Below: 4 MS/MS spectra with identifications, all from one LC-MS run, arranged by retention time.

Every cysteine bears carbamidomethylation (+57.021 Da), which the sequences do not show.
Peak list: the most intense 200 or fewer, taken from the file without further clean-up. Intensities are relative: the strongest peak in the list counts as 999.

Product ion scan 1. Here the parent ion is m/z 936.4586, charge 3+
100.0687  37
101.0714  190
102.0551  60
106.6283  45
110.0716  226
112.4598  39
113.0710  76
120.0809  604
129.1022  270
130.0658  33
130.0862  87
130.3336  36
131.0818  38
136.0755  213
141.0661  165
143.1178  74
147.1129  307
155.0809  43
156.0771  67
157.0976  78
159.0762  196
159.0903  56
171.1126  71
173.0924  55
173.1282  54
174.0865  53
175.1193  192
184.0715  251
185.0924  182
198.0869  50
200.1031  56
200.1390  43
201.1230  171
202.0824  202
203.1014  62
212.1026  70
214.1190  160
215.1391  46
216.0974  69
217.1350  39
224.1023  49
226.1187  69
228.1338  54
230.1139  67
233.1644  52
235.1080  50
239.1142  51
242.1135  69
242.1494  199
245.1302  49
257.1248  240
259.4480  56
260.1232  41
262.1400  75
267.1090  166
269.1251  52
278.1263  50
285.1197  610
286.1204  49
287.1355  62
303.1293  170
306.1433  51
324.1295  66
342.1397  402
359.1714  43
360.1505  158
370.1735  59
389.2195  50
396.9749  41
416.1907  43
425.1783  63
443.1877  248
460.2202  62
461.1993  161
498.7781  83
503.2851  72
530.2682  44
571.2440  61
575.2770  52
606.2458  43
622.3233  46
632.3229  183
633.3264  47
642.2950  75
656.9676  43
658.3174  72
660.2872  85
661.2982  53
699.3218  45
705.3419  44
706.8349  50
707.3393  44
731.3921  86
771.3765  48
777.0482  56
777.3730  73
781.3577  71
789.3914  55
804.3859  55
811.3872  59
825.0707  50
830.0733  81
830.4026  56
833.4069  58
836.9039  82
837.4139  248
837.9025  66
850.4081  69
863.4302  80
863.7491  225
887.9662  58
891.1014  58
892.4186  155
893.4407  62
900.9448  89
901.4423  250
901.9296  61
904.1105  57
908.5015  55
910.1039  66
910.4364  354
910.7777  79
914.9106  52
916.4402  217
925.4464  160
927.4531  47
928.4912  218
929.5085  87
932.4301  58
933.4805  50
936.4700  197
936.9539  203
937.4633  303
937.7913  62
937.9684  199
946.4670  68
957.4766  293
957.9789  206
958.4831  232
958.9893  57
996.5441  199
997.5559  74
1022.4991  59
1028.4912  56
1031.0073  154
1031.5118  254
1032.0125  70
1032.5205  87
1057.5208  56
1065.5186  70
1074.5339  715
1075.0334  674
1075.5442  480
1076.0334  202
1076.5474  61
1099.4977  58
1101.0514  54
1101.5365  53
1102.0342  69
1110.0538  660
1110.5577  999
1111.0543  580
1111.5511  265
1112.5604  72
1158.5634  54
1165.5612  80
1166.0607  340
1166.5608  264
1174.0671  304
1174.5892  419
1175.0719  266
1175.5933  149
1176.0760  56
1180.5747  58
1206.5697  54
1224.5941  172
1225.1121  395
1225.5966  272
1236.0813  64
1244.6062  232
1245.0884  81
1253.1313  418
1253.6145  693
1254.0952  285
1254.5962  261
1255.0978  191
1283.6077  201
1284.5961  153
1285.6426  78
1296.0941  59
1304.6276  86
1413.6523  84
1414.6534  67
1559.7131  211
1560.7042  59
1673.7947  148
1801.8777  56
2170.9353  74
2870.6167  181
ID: (carb)-GTTGTQASFLQLFEGDDHKVEQLDK
Confidence in the match: 99%
Protein match: Adenylosuccinate lyase (ADSL, P30566)
Organism: Homo sapiens
Observed mass: 2806.354 Da
Residues the ladder does not order: G1-T2, G15-D17, H18-K19, Q22-L23
Annotation: 101.0714 [Imm-Q], 102.0551 [Imm-E], 110.0716 [Imm-H], 120.0809 [Imm-F], 129.1022 [y1-H2O], 130.0862 [y1-NH3], 131.0818 [TG-CO internal], 141.0661 [TG-H2O internal], 147.1129 [y1], 159.0762 [TG internal], 174.0865 [a2], 184.0715 [b2-H2O], 185.0924 [TT-H2O internal], 200.1031 [QA internal], 202.0824 [b2], 203.1014 [TT internal], 212.1026 [TQ-H2O internal], 230.1139 [TQ internal], 235.1080 [SF internal], 242.1135 [TTG-H2O internal], 242.1494 [LQ internal], 260.1232 [TTG internal], 262.1400 [y2], 269.1251 [GTQ-H2O internal], 285.1197 [b3-H2O], 286.1204 [b3-H2O isotope], 287.1355 [GTQ internal], 303.1293 [b3], 306.1433 [ASF internal], 342.1397 [b4-H2O], 360.1505 [b4], 389.2195 [FLQ internal], 443.1877 [b5-H2O], 461.1993 [b5], 498.7781 [y8²⁺], 503.2851 [y4], 571.2440 [b6-H2O], 632.3229 [y5], 633.3264 [y5 isotope], 642.2950 [b7-H2O], 660.2872 [b7], 706.8349 [y12²⁺], 707.3393 [y12²⁺ isotope], 731.3921 [y6], 771.3765 [y13-H2O²⁺], 836.9039 [y14²⁺], 892.4186 [y15-NH3²⁺], 900.9448 [y15²⁺], 957.4766 [y16²⁺], 957.9789 [y16²⁺ isotope], 958.4831 [y16²⁺ 2nd isotope], 958.9893 [y16²⁺ 3rd isotope], 996.5441 [y8], 997.5559 [y8 isotope], 1022.4991 [y17-NH3²⁺], 1031.0073 [y17²⁺], 1031.5118 [y17²⁺ isotope], 1032.0125 [y17²⁺ 2nd isotope], 1032.5205 [y17²⁺ 3rd isotope], 1065.5186 [y18-H2O²⁺], 1074.5339 [y18²⁺], 1075.0334 [y18²⁺ isotope], 1075.5442 [y18²⁺ 2nd isotope], 1101.0514 [y19-H2O²⁺], 1101.5365 [y19-NH3²⁺], 1102.0342 [y19-NH3²⁺ isotope], 1110.0538 [y19²⁺], 1110.5577 [y19²⁺ isotope], 1111.0543 [y19²⁺ 2nd isotope], 1111.5511 [y19²⁺ 3rd isotope], 1165.5612 [y20-NH3²⁺], 1174.0671 [y20²⁺], 1224.5941 [y21²⁺], 1244.6062 [y22-NH3²⁺], 1253.1313 [y22²⁺], 1283.6077 [y11], 1559.7131 [y13], 1560.7042 [y13 isotope]

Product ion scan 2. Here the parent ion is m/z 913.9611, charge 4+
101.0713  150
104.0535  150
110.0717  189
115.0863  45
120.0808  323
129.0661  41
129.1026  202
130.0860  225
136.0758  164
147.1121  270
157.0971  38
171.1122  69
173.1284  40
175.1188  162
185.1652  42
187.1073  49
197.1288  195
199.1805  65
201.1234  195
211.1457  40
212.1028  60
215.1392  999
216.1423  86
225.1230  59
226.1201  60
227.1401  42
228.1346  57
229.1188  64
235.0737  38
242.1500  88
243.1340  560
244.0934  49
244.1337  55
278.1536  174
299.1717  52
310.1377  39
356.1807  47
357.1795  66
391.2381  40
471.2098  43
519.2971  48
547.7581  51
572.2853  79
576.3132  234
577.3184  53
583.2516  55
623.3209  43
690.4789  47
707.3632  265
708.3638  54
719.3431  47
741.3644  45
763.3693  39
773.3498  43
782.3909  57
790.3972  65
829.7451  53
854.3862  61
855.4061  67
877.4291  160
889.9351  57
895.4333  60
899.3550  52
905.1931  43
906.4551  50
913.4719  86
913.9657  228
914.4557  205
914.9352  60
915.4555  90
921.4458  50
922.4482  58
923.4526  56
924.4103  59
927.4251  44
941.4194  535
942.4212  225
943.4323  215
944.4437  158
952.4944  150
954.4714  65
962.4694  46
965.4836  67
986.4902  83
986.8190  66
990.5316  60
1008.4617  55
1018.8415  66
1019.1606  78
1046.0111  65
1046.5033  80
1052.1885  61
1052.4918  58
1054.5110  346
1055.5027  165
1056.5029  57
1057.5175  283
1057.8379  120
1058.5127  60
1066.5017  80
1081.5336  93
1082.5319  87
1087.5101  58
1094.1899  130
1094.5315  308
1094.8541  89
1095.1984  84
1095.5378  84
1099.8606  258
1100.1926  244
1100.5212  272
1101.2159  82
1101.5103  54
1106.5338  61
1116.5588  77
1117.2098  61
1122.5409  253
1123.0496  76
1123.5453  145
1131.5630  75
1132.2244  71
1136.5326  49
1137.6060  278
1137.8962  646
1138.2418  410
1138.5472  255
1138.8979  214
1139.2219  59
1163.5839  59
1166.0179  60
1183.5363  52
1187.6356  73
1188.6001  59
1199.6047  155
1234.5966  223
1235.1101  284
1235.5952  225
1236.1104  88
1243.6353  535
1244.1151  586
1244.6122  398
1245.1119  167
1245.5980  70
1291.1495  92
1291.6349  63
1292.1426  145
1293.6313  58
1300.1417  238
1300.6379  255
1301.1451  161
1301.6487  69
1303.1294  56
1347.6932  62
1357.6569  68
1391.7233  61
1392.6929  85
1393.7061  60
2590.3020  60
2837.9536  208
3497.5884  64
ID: EIIQDVTLHDLDVANARPQGGQDILSM(ox)MGQLMK
Confidence in the match: 90%
Other candidates: EIIQDVTLHDLDVANARPQGGQDILSMM(ox)GQLMK, 10%
Protein match: RuvB-like 1 (RUVBL1, Q9Y265)
Organism: Homo sapiens
Observed mass: 3651.815 Da
Residues the ladder does not order: E1-I2, Q4-D5, V6-L11, N15-R17, P18-D23
Annotation under the best match: 101.0713 [Imm-Q], 104.0535 [Imm-M], 110.0717 [Imm-H], 129.1026 [y1-H2O], 130.0860 [y1-NH3], 147.1121 [y1], 171.1122 [VA internal], 173.1284 [VT-CO internal], 201.1234 [VT internal], 215.1392 [a2], 216.1423 [a2 isotope], 225.1230 [b2-H2O], 226.1201 [PQ internal], 229.1188 [DL internal], 235.0737 [SM(ox) internal], 242.1500 [IQ internal], 243.1340 [b2], 244.0934 [QD internal], 278.1536 [y2], 299.1717 [GQL internal], 391.2381 [y3], 471.2098 [y8²⁺], 519.2971 [y4], 576.3132 [y5], 577.3184 [y5 isotope], 707.3632 [y6], 708.3638 [y6 isotope], 782.3909 [b7-NH3], 790.3972 [y7-CH4SO], 854.3862 [y7], 877.4291 [y8-CH4SO], 924.4103 [y8-NH3], 941.4194 [y8], 942.4212 [y8 isotope], 943.4323 [y8 2nd isotope], 944.4437 [y8 3rd isotope], 952.4944 [b17²⁺], 1018.8415 [y28³⁺], 1046.0111 [y19²⁺], 1054.5110 [y9], 1081.5336 [y20²⁺], 1099.8606 [y30³⁺], 1100.1926 [y30³⁺ isotope], 1100.5212 [y30³⁺ 2nd isotope], 1122.5409 [y21-NH3²⁺], 1123.0496 [y21-NH3²⁺ isotope], 1123.5453 [y21-NH3²⁺ 2nd isotope], 1188.6001 [y22²⁺], 1234.5966 [b23-H2O²⁺], 1243.6353 [b23²⁺], 1291.1495 [b24-H2O²⁺], 1291.6349 [b24-NH3²⁺], 1292.1426 [b24-NH3²⁺ isotope], 1293.6313 [y24-H2O²⁺], 1300.1417 [b24²⁺], 1300.6379 [b24²⁺ isotope], 1301.1451 [b24²⁺ 2nd isotope], 1301.6487 [b24²⁺ 3rd isotope], 1347.6932 [b25-H2O²⁺], 1391.7233 [b26-NH3²⁺], 1392.6929 [b12], 1393.7061 [b12 isotope]

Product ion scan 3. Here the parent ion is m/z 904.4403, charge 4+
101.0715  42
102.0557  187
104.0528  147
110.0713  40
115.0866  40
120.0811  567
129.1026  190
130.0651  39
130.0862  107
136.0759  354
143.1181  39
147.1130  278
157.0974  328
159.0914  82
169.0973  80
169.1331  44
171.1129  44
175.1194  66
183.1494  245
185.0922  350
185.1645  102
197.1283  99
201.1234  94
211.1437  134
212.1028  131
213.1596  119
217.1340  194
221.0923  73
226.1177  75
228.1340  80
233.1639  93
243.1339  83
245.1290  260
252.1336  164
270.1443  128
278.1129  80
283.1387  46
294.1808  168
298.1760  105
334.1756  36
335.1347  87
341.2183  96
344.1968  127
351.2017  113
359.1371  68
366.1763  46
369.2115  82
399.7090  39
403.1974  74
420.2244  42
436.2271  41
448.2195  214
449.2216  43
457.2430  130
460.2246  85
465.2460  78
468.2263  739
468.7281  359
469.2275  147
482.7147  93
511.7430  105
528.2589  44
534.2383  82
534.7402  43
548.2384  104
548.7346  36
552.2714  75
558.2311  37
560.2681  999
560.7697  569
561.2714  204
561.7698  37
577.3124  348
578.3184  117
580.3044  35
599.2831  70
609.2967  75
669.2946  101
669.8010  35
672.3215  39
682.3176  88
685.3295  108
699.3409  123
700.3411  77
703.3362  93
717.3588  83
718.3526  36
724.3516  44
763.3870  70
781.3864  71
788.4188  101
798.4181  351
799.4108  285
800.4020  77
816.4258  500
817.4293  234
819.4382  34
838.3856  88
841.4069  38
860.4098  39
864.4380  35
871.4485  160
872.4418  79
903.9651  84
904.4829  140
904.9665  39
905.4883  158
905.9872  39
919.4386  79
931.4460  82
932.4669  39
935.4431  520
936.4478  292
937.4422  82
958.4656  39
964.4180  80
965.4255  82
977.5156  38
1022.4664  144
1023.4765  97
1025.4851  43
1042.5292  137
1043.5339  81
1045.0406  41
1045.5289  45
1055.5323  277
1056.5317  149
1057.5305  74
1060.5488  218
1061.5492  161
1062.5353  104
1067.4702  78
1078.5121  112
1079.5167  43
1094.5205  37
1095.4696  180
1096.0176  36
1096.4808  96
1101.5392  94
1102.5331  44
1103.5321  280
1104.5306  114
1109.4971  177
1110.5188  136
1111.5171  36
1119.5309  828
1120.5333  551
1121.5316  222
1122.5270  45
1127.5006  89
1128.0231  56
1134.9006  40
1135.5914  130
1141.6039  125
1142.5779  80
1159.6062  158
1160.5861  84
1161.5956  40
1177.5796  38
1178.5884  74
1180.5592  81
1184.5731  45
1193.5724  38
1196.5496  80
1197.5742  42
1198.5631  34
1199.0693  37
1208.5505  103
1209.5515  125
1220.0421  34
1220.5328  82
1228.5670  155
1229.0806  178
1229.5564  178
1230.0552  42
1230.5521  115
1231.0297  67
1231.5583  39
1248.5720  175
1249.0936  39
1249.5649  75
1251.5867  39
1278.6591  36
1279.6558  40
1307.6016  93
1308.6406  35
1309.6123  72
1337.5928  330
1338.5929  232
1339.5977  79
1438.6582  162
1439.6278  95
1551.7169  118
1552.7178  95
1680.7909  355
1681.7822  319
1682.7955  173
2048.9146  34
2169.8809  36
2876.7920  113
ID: IGYNPATVPFVPISGWHGDNMLEPSPNM(ox)PWFK
Confidence in the match: 90%
Protein match: Elongation factor 1-alpha 2 (EEF1A2, Q05639)
Organism: Homo sapiens
Observed mass: 3613.732 Da
Residues the ladder does not order: I1-G2, P5-T7, P9-F10, P12-L22, P29-W30
Annotation: 102.0557 [Imm-E], 104.0528 [Imm-M], 110.0713 [Imm-H], 120.0811 [Imm-F], 129.1026 [y1-H2O], 130.0862 [y1-NH3], 136.0759 [Imm-Y], 143.1181 [a2], 147.1130 [y1], 157.0974 [PS-CO internal], 159.0914 [Imm-W], 169.0973 [PA internal], 169.1331 [VP-CO internal], 171.1129 [b2], 183.1494 [PI-CO internal], 185.0922 [PS internal], 197.1283 [VP internal], 201.1234 [TV internal], 211.1437 [PI internal], 212.1028 [NP internal], 217.1340 [PF-CO internal], 221.0923 [GY internal], 243.1339 [LE internal], 245.1290 [PF internal], 252.1336 [PAT-H2O internal], 270.1443 [PAT internal], 278.1129 [YN internal], 283.1387 [NPA internal], 294.1808 [y2], 298.1760 [TVP internal], 334.1756 [b3], 335.1347 [GYN internal], 344.1968 [VPF internal], 359.1371 [PNM(ox) internal], 369.2115 [PATV internal], 420.2244 [a4], 436.2271 [y7-CH4SO²⁺], 448.2195 [b4], 449.2216 [b4 isotope], 468.2263 [y7²⁺], 468.7281 [y7²⁺ isotope], 469.2275 [y7²⁺ 2nd isotope], 511.7430 [y8²⁺], 560.2681 [y9²⁺], 560.7697 [y9²⁺ isotope], 561.2714 [y9²⁺ 2nd isotope], 561.7698 [y9²⁺ 3rd isotope], 577.3124 [y4], 578.3184 [y4 isotope], 599.2831 [b6-NH3], 672.3215 [y11-H2O²⁺], 699.3409 [b7-H2O], 700.3411 [b7-H2O isotope], 717.3588 [b7], 724.3516 [y5], 798.4181 [b8-H2O], 816.4258 [b8], 817.4293 [b8 isotope], 838.3856 [y6], 871.4485 [y7-CH4SO], 935.4431 [y7], 936.4478 [y7 isotope], 1022.4664 [y8], 1023.4765 [y8 isotope], 1042.5292 [b10-H2O], 1043.5339 [b10-H2O isotope], 1055.5323 [y9-CH4SO], 1056.5317 [y9-CH4SO isotope], 1057.5305 [y9-CH4SO 2nd isotope], 1060.5488 [b10], 1061.5492 [b10 isotope], 1094.5205 [y29³⁺], 1119.5309 [y9], 1120.5333 [y9 isotope], 1121.5316 [y9 2nd isotope], 1122.5270 [y9 3rd isotope], 1141.6039 [b11-H2O], 1142.5779 [b11-NH3], 1159.6062 [b11], 1184.5731 [y10-CH4SO], 1220.0421 [y21-NH3²⁺], 1228.5670 [y21²⁺], 1248.5720 [y10], 1249.5649 [y10 isotope]

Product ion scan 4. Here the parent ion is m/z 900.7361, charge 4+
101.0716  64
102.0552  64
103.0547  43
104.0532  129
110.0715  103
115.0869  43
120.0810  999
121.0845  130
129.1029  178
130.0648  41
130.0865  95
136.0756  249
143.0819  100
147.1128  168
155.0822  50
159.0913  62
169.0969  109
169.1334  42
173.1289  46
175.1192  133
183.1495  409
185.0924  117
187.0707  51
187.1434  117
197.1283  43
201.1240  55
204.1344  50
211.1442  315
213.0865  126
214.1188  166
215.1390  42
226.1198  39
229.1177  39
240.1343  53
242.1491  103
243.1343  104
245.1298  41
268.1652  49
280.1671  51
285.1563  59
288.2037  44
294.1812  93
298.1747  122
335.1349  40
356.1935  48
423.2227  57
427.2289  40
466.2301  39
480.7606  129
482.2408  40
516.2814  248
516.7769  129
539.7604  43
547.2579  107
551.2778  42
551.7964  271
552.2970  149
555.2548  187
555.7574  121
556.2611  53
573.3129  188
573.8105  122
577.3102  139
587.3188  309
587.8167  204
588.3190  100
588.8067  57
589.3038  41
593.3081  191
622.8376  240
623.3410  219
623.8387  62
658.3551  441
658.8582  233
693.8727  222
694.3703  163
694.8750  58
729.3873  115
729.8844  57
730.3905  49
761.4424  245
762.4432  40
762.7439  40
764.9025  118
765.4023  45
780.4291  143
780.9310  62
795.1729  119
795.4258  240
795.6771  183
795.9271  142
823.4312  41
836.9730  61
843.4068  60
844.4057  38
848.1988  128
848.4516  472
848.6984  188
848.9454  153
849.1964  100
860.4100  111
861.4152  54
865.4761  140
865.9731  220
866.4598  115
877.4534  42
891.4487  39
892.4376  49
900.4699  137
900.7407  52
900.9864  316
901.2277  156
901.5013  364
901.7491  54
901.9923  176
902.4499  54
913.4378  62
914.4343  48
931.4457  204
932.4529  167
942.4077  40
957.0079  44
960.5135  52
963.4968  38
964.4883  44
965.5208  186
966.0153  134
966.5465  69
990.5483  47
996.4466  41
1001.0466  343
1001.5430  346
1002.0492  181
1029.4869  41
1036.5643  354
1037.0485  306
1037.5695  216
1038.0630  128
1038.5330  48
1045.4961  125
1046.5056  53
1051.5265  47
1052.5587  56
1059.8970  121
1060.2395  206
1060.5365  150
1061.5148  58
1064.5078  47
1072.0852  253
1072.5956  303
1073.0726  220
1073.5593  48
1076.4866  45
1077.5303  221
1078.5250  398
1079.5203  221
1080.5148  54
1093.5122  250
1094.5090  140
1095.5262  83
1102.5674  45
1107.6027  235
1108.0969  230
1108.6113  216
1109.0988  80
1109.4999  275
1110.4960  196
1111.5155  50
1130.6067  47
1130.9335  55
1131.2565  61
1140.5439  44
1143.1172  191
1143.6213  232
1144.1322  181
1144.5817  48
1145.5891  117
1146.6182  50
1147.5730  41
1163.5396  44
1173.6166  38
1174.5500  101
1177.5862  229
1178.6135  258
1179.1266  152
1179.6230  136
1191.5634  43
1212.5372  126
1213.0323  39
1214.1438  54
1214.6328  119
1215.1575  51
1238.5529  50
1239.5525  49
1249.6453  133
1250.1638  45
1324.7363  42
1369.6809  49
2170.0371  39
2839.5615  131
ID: PLPDPGLAGAAAAAAAAAAAAEAGLHVSALGPHPPAAHLR
Confidence in the match: 90%
Protein match: T-box transcription factor TBX2 (TBX2, Q13207)
Organism: Homo sapiens
Observed mass: 3598.915 Da
Residues the ladder does not order: P1-L2, P3-D4, P5-A8, G9-A11, E22-A23, H26-L30, G31-H33, P34-H38
Annotation: 102.0552 [Imm-E], 110.0715 [Imm-H], 175.1192 [y1], 183.1495 [a2], 211.1442 [b2], 214.1188 [AAA internal], 240.1343 [PAA internal], 242.1491 [GLA internal], 268.1652 [PGL internal], 285.1563 [AAAA internal], 288.2037 [y2], 423.2227 [b4], 761.4424 [y7], 762.4432 [y7 isotope], 780.4291 [y15²⁺], 780.9310 [y15²⁺ isotope], 836.9730 [y16²⁺], 848.1988 [y38⁴⁺], 848.4516 [y38⁴⁺ isotope], 848.6984 [y38⁴⁺ 2nd isotope], 848.9454 [y38⁴⁺ 3rd isotope], 865.4761 [y17²⁺], 865.9731 [y17²⁺ isotope], 900.7407 [precursor⁴⁺], 957.0079 [y19-NH3²⁺], 960.5135 [b11], 965.5208 [y19²⁺], 966.0153 [y19²⁺ isotope], 1001.0466 [y20²⁺], 1001.5430 [y20²⁺ isotope], 1002.0492 [y20²⁺ 2nd isotope], 1036.5643 [y21²⁺], 1052.5587 [y10], 1059.8970 [y36³⁺], 1060.2395 [y36³⁺ isotope], 1072.0852 [y22²⁺], 1072.5956 [y22²⁺ isotope], 1102.5674 [b13], 1107.6027 [y23²⁺], 1108.0969 [y23²⁺ isotope], 1130.6067 [y38³⁺], 1130.9335 [y38³⁺ isotope], 1143.1172 [y24²⁺], 1143.6213 [y24²⁺ isotope], 1144.1322 [y24²⁺ 2nd isotope], 1173.6166 [b14], 1178.6135 [y25²⁺], 1214.1438 [y26²⁺], 2839.5615 [y32]

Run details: Sample organism: Homo sapiens. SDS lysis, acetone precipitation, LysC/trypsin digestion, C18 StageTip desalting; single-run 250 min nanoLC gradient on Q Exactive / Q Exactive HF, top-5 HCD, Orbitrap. Digestion was done with trypsin. Fragmentation used: HCD.